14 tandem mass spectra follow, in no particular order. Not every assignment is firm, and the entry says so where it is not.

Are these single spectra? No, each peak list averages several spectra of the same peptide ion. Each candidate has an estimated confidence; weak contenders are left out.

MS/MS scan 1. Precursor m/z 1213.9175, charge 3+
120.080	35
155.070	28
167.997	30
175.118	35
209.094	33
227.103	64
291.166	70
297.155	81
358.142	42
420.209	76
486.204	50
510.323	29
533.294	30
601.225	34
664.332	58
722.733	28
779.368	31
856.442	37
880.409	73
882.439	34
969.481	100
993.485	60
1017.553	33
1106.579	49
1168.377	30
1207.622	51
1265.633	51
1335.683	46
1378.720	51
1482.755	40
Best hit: TPGAIMLGGGNPAQIPEM[+15.9949]QDYFQTLLTDMLESGK
Est. probability: 90%
Explained intensity: 71%; Order taken from the database: T1-N11, P12-Q14, P16-Y21, S32-K34
Ions assigned:
| m/z | ion |
|---|---|
| 120.080 | imm(F) |
| 209.094 | int(PE-18) |
| 227.103 | int(PE) |
| 291.166 | y3 |
| 297.155 | int(PAQ) |
| 420.209 | y4 |
| 533.294 | y5 |
| 664.332 | y6 |
| 779.368 | y7 |
| 880.409 | y8 |
| 969.481 | b11 |
| 993.485 | y9 |
| 1106.579 | y10 |
| 1207.622 | y11 |
| 1265.633 | b14 |
| 1335.683 | y12 |
| 1378.720 | b15 |
| 1482.755 | y13 |

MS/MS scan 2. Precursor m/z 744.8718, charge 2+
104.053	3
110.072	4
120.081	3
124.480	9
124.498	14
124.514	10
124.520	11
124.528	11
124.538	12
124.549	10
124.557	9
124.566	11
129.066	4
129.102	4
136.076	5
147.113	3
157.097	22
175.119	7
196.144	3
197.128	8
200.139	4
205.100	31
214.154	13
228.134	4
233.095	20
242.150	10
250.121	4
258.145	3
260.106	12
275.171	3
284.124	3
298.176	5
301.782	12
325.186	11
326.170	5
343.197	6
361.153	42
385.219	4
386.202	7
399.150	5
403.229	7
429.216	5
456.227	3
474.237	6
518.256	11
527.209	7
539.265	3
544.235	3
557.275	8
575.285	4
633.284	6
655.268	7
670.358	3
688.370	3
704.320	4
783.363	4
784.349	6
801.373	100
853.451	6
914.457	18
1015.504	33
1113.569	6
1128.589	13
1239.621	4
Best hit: TMQITLPADDQQK
Est. probability: 99%
Explained intensity: 67%; Order taken from the database: T1-M2
Ions assigned:
| m/z | ion |
|---|---|
| 104.053 | imm(M) |
| 129.102 | y1-18 |
| 147.113 | y1 |
| 205.100 | a2 |
| 214.154 | int(QI-28) |
| 233.095 | b2 |
| 242.150 | int(QI) |
| 258.145 | y2-17 |
| 260.106 | int(MQ) |
| 275.171 | y2 |
| 284.124 | int(PAD) |
| 325.186 | int(QIT-18) |
| 343.197 | int(QIT) |
| 361.153 | b3 |
| 385.219 | y3-18 |
| 386.202 | y3-17 |
| 399.150 | int(PADD) |
| 403.229 | y3 |
| 456.227 | b4-18 |
| 474.237 | b4 |
| 518.256 | y4 |
| 527.209 | int(PADDQ) |
| 557.275 | b5-18 |
| 575.285 | b5 |
| 633.284 | y5 |
| 655.268 | int(PADDQQ) |
| 670.358 | b6-18 |
| 688.370 | b6 |
| 704.320 | y6 |
| 783.363 | y7-18 |
| 784.349 | y7-17 |
| 801.373 | y7 |
| 914.457 | y8 |
| 1015.504 | y9 |
| 1128.589 | y10 |
| 1239.621 | y11-17 |

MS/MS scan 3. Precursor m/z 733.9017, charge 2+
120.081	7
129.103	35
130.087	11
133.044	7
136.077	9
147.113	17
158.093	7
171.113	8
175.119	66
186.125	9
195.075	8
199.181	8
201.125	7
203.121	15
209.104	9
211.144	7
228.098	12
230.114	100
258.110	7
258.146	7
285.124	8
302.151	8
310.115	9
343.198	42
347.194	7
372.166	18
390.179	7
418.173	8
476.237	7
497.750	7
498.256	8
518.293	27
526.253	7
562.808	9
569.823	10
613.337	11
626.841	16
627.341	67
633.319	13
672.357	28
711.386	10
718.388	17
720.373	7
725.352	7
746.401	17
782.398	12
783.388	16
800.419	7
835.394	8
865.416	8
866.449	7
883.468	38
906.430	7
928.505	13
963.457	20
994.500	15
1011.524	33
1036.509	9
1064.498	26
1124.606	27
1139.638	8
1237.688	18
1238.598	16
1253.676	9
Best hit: TQIIQHLDTIER
Est. probability: 99%
Explained intensity: 42%; Order taken from the database: T1-Q2, T9-E11
Ions assigned:
| m/z | ion |
|---|---|
| 158.093 | y1-17 |
| 175.119 | y1 |
| 230.114 | b2 |
| 343.198 | b3 |
| 497.750 | y8-17^2+ |
| 498.256 | y8-17^2+ isotope |
| 518.293 | y4 |
| 562.808 | y9^2+ |
| 633.319 | y5 |
| 746.401 | y6 |
| 883.468 | y7 |
| 994.500 | y8-17 |
| 1011.524 | y8 |
| 1124.606 | y9 |
| 1237.688 | y10 |

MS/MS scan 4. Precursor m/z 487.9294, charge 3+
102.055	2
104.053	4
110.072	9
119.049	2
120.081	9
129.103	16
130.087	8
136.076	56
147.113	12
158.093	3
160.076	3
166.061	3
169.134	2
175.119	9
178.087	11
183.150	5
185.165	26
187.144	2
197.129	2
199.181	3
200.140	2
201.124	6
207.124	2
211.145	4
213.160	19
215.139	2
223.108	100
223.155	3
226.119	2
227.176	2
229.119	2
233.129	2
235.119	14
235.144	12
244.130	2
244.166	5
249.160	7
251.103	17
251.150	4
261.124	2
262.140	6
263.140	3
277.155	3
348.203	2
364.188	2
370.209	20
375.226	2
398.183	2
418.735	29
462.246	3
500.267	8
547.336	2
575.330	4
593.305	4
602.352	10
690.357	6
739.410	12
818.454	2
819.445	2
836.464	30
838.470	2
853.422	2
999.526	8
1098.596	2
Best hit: SYIVYPHINLDK
Est. probability: 99%
Explained intensity: 85%; Order taken from the database: S1-Y2, I8-N9
Ions assigned:
| m/z | ion |
|---|---|
| 110.072 | imm(H) |
| 129.103 | y1-18 |
| 130.087 | y1-17 |
| 136.076 | imm(Y) |
| 147.113 | y1 |
| 185.165 | int(IV-28) |
| 201.124 | int(LD-28) |
| 207.124 | int(PH-28) |
| 213.160 | int(IV) |
| 223.108 | a2 |
| 223.155 | int(HI-28) |
| 229.119 | int(LD) |
| 233.129 | int(YP-28) |
| 235.119 | int(PH) |
| 235.144 | int(VY-28) |
| 244.130 | y2-18 |
| 249.160 | int(YI-28) |
| 251.103 | b2 |
| 251.150 | int(HI) |
| 261.124 | int(YP) |
| 262.140 | y2 |
| 263.140 | int(VY) |
| 277.155 | int(YI) |
| 348.203 | int(PHI) |
| 364.188 | b3 |
| 370.209 | y6^2+ |
| 375.226 | y3 |
| 398.183 | int(YPH) |
| 418.735 | y7^2+ |
| 462.246 | int(PHIN) |
| 500.267 | y8^2+ |
| 575.330 | int(PHINL) |
| 602.352 | y5 |
| 690.357 | int(PHINLD) |
| 739.410 | y6 |
| 818.454 | y7-18 |
| 819.445 | y7-17 |
| 836.464 | y7 |
| 999.526 | y8 |
| 1098.596 | y9 |

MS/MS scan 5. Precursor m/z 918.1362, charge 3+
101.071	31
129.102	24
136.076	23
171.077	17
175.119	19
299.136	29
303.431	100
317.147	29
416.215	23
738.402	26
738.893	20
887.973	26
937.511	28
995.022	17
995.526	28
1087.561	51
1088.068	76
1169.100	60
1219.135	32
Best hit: STQVYGQDVWLPAETLDLIREYR
Est. probability: 90%
Explained intensity: 76%; Order taken from the database: S1-Q3, G6-Q7, W10-L11, P12-Y22
Ions assigned:
| m/z | ion |
|---|---|
| 101.071 | imm(Q) |
| 136.076 | imm(Y) |
| 171.077 | b2-18 |
| 175.119 | y1 |
| 299.136 | b3-18 |
| 317.147 | b3 |
| 416.215 | b4 |
| 738.402 | y12^2+ |
| 738.893 | y12^2+ isotope |
| 887.973 | y14^2+ |
| 937.511 | y15^2+ |
| 995.022 | y16^2+ |
| 995.526 | y16^2+ isotope |
| 1087.561 | y18^2+ |
| 1088.068 | y18^2+ isotope |
| 1169.100 | y19^2+ |

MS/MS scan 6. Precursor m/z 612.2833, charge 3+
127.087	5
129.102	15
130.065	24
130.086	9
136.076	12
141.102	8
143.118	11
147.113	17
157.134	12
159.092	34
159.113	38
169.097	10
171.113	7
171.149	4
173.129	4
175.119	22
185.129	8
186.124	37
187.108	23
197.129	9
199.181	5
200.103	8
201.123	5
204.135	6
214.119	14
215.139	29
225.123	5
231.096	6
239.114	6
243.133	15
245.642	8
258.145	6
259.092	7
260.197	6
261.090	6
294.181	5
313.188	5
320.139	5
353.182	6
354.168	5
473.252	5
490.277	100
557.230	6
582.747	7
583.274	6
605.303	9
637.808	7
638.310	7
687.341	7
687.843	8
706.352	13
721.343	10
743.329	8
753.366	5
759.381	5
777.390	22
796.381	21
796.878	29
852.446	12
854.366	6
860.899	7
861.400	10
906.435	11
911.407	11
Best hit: SVAQQNDWEATDPAFR
Est. probability: 99%
Explained intensity: 45%; Order taken from the database: Q4-D7, P13-F15
Ions assigned:
| m/z | ion |
|---|---|
| 143.118 | int(VA-28) |
| 159.092 | imm(W) |
| 159.113 | a2 |
| 169.097 | b2-18 |
| 171.113 | int(VA) |
| 175.119 | y1 |
| 187.108 | b2 |
| 200.103 | int(AQ) |
| 245.642 | y4^2+ |
| 258.145 | b3 |
| 473.252 | y4-17 |
| 490.277 | y4 |
| 583.274 | y15^3+ |
| 605.303 | y5 |
| 706.352 | y6 |
| 743.329 | b7 |
| 759.381 | y7-18 |
| 777.390 | y7 |
| 906.435 | y8 |
| 911.407 | b8-18 |

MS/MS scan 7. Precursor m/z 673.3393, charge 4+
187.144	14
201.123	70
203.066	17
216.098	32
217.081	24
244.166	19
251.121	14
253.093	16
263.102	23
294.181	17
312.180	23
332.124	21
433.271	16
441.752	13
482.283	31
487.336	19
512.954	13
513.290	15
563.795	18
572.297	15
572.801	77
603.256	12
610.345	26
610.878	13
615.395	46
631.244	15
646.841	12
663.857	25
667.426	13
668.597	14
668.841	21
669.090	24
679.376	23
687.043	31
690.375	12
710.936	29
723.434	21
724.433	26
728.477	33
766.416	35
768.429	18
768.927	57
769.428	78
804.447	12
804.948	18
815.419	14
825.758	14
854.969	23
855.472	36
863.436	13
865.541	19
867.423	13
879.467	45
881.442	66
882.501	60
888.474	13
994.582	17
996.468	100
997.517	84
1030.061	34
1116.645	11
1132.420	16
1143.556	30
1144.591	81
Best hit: TN[+0.9840]YDHPSAMDHSLLLEHLQALKR
Est. probability: 90%
Explained intensity: 19%; Order taken from the database: T1-N2, Y3-H5, P6-H11, A20-R23
Ions assigned:
| m/z | ion |
|---|---|
| 217.081 | b2 |
| 433.271 | y7^2+ |
| 487.336 | y4 |
| 610.878 | y10^2+ |
| 615.395 | y5 |
| 667.426 | y11^2+ |
| 668.841 | parent-18^4+ |
| 669.090 | parent-17^4+ |
| 687.043 | y18^3+ |
| 710.936 | y12^2+ |
| 728.477 | y6 |
| 865.541 | y7 |
| 994.582 | y8 |
| 1030.061 | y18^2+ |

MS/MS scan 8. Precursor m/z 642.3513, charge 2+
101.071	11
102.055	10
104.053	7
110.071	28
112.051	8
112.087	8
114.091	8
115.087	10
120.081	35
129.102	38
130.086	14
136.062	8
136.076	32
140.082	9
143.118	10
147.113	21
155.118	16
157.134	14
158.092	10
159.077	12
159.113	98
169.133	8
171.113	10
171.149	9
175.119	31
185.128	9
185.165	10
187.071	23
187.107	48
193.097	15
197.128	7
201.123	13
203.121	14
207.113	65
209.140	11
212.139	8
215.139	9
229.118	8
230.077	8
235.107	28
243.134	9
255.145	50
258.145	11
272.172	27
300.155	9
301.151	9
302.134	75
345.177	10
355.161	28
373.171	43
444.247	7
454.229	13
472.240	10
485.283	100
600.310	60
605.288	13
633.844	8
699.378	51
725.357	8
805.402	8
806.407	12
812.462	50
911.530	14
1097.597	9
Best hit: SVDAVIVN[+0.9840]GGVPR
Est. probability: 99%
Explained intensity: 60%; Order taken from the database: S1-V2, G9-V11
Ions assigned:
| m/z | ion |
|---|---|
| 112.087 | imm(R-17) |
| 143.118 | int(AV-28) |
| 158.092 | y1-17 |
| 159.077 | int(DA-28) |
| 159.113 | a2 |
| 169.133 | int(VP-28) |
| 171.113 | int(AV) |
| 175.119 | y1 |
| 187.071 | int(DA) |
| 187.107 | b2 |
| 197.128 | int(VP) |
| 230.077 | int(N[+0.9840]GG) |
| 255.145 | y2-17 |
| 272.172 | y2 |
| 302.134 | b3 |
| 345.177 | a4 |
| 355.161 | b4-18 |
| 373.171 | b4 |
| 444.247 | a5 |
| 454.229 | b5-18 |
| 472.240 | b5 |
| 485.283 | y5 |
| 600.310 | y6 |
| 633.844 | parent-17^2+ |
| 699.378 | y7 |
| 812.462 | y8 |
| 911.530 | y9 |
| 1097.597 | y11 |

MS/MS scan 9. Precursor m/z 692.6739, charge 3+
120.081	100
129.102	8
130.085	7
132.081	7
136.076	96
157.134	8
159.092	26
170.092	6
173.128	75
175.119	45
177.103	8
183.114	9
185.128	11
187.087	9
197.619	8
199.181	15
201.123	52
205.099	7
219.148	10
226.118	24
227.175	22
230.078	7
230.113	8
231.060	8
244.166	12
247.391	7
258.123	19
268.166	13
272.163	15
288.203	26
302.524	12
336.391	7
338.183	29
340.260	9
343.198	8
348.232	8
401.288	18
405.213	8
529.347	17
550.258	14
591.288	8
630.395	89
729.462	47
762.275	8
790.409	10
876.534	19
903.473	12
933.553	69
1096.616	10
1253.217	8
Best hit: TVAWYDN[+0.9840]EYGFVTQLIR
Est. probability: 99%
Explained intensity: 77%; Order taken from the database: T1-V2, W4-E8
Ions assigned:
| m/z | ion |
|---|---|
| 120.081 | imm(F) |
| 136.076 | imm(Y) |
| 159.092 | imm(W) |
| 173.128 | a2 |
| 175.119 | y1 |
| 177.103 | int(GF-28) |
| 183.114 | b2-18 |
| 199.181 | int(LI-28) |
| 201.123 | b2 |
| 205.099 | int(GF) |
| 227.175 | int(LI) |
| 230.113 | int(TQ) |
| 231.060 | int(DN[+0.9840]) |
| 244.166 | a3 |
| 258.123 | int(AW) |
| 272.163 | b3 |
| 288.203 | y2 |
| 343.198 | int(TQL) |
| 401.288 | y3 |
| 405.213 | int(GFVT) |
| 529.347 | y4 |
| 630.395 | y5 |
| 729.462 | y6 |
| 876.534 | y7 |
| 933.553 | y8 |
| 1096.616 | y9 |

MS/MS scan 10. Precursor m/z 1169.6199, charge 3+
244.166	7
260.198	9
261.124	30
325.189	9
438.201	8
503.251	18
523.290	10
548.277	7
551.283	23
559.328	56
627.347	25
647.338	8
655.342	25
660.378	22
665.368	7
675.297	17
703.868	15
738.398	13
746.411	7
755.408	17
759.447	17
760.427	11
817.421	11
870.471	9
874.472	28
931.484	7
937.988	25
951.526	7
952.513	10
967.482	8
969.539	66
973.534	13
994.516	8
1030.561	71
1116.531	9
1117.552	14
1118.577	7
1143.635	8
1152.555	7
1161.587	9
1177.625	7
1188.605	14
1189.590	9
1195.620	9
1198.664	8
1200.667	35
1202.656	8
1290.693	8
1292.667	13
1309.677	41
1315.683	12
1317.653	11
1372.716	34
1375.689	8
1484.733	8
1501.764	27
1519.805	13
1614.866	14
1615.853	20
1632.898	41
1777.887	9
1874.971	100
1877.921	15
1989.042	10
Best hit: TLQN[+0.9840]GKLNVPENPIIPYIEGDGIGVDVTPAMLK
Est. probability: 95%
Other candidates: TLQNGKLN[+0.9840]VPENPIIPYIEGDGIGVDVTPAMLK, 5%
These differ only in where the modification sits.
Explained intensity: 77%; Order taken from the database: T1-N8, P10-E11, P29-M31, L32-K33
Ions assigned for the leading candidate:
| m/z | ion |
|---|---|
| 260.198 | y2 |
| 261.124 | int(PY) |
| 325.189 | b3-18 |
| 438.201 | int(PENP) |
| 503.251 | int(PYIE) |
| 551.283 | int(PENPI) |
| 559.328 | y5 |
| 655.342 | b12^2+ |
| 660.378 | y6 |
| 675.297 | int(PYIEGD) |
| 703.868 | b13^2+ |
| 759.447 | y7 |
| 870.471 | b8 |
| 874.472 | y8 |
| 937.988 | y18^2+ |
| 951.526 | b9-18 |
| 952.513 | b9-17 |
| 969.539 | b9 |
| 973.534 | y9 |
| 994.516 | y19^2+ |
| 1030.561 | y10 |
| 1143.635 | y11 |
| 1177.625 | b11-18 |
| 1195.620 | b11 |
| 1200.667 | y12 |
| 1292.667 | b12-17 |
| 1309.677 | b12 |
| 1315.683 | y13 |
| 1372.716 | y14 |
| 1484.733 | y15-17 |
| 1501.764 | y15 |
| 1519.805 | b14 |
| 1614.866 | y16 |
| 1615.853 | b15-17 |
| 1632.898 | b15 |
| 1777.887 | y17 |
| 1874.971 | y18 |
| 1989.042 | b18-17 |

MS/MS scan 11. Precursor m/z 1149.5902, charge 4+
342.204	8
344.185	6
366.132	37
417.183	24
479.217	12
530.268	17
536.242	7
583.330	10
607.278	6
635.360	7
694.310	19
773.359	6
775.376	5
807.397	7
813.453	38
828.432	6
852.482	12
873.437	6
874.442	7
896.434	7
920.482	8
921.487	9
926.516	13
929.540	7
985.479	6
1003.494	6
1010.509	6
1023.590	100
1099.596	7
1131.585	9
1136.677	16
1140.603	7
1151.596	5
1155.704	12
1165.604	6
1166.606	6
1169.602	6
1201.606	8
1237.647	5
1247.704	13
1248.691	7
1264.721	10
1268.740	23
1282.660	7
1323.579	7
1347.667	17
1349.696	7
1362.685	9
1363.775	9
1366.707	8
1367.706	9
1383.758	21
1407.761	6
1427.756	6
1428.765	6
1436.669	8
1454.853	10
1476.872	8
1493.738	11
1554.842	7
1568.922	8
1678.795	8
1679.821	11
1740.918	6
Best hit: SYDLPETTSEAELLELIDALN[+0.9840]ADN[+0.9840]TIDGILVQLPLPAGIDNVK
Est. probability: 90%
Explained intensity: 43%; Order taken from the database: S1-D3, P5-E12, L14-E15, L16-I29, P36-K43
Ions assigned:
| m/z | ion |
|---|---|
| 342.204 | int(LID) |
| 366.132 | b3 |
| 479.217 | b4 |
| 813.453 | y8 |
| 926.516 | y9 |
| 929.540 | y18-17^2+ |
| 1023.590 | y10 |
| 1136.677 | y11 |
| 1247.704 | y12-17 |
| 1248.691 | y12-17 isotope |
| 1264.721 | y12 |
| 1323.579 | b12 |
| 1363.775 | y13 |
| 1436.669 | b13 |
| 1476.872 | y14 |
| 1678.795 | b15 |
| 1679.821 | b15 isotope |

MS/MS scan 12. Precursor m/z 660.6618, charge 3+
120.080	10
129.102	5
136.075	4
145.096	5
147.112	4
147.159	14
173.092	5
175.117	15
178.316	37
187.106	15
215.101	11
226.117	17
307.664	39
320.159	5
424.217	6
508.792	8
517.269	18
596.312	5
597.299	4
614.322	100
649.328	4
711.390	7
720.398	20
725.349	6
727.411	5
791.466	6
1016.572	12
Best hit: TAFYLEVENDALPGAVDR
Est. probability: 90%
Explained intensity: 70%; Order taken from the database: T1-A2, Y4-L5, V7-A11, G14-D17
Ions assigned:
| m/z | ion |
|---|---|
| 120.080 | imm(F) |
| 136.075 | imm(Y) |
| 145.096 | a2 |
| 173.092 | b2 |
| 175.117 | y1 |
| 187.106 | int(VD-28) |
| 215.101 | int(VD) |
| 226.117 | int(PGA) |
| 307.664 | y6^2+ |
| 320.159 | b3 |
| 424.217 | int(FYL) |
| 517.269 | y5 |
| 596.312 | b5 |
| 597.299 | y6-17 |
| 614.322 | y6 |
| 725.349 | b6 |
| 727.411 | y7 |

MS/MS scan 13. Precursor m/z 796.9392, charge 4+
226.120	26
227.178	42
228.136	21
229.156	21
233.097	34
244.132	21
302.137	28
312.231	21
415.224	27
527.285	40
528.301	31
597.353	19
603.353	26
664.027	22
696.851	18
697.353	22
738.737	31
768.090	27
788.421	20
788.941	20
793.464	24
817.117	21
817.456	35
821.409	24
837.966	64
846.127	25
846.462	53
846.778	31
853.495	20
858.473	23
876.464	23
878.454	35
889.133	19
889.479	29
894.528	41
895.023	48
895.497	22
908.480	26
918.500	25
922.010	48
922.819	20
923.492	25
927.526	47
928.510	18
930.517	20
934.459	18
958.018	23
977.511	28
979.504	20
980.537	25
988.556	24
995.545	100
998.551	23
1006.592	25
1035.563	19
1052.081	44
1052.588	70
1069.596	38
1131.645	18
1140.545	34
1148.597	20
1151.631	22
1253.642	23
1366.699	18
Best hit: TAELLLEVN[+0.9840]LGATAIGTGLNTPKEYSPLAVK
Est. probability: 60%
Other candidates: none of these, 40%
Ions assigned:
| m/z | ion |
|---|---|
| 229.156 | y2-17 |
| 302.137 | b3 |
| 415.224 | b4 |
| 528.301 | b5 |
| 597.353 | y6-17 |
| 837.966 | y16^2+ |
| 889.479 | y8-17 |
| 894.528 | y17^2+ |
| 895.023 | y17^2+ isotope |
| 980.537 | y19^2+ |
| 1035.563 | y21-18^2+ |
| 1131.645 | y10 |

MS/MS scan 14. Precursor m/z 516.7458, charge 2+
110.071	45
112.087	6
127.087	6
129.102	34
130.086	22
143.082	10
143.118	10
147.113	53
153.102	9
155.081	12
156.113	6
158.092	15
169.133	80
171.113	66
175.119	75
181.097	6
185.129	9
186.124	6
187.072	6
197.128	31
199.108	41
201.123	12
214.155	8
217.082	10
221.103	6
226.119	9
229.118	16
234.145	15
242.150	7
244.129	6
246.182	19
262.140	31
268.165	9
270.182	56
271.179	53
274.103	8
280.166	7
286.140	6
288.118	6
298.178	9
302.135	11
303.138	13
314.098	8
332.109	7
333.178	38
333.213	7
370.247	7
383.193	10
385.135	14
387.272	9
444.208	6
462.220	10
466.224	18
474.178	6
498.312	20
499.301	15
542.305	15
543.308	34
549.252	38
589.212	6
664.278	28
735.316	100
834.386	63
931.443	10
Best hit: TPVADSEADK
Est. probability: 99%
Explained intensity: 62%; Order taken from the database: none
Ions assigned:
| m/z | ion |
|---|---|
| 129.102 | y1-18 |
| 130.086 | y1-17 |
| 147.113 | y1 |
| 169.133 | int(PV-28) |
| 171.113 | a2 |
| 181.097 | b2-18 |
| 187.072 | int(AD) |
| 197.128 | int(PV) |
| 199.108 | b2 |
| 217.082 | int(SE) |
| 244.129 | y2-18 |
| 262.140 | y2 |
| 268.165 | int(PVA) |
| 270.182 | a3 |
| 274.103 | int(ADS) |
| 280.166 | b3-18 |
| 286.140 | int(VAD) |
| 288.118 | int(SEA) |
| 298.178 | b3 |
| 314.098 | int(DSE-18) |
| 332.109 | int(DSE) |
| 333.178 | y3 |
| 383.193 | int(PVAD) |
| 444.208 | y4-18 |
| 462.220 | y4 |
| 466.224 | y9^2+ |
| 549.252 | y5 |
| 664.278 | y6 |
| 735.316 | y7 |
| 834.386 | y8 |
| 931.443 | y9 |

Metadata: The specimen is from Escherichia coli. Precursor fragmentation: HCD.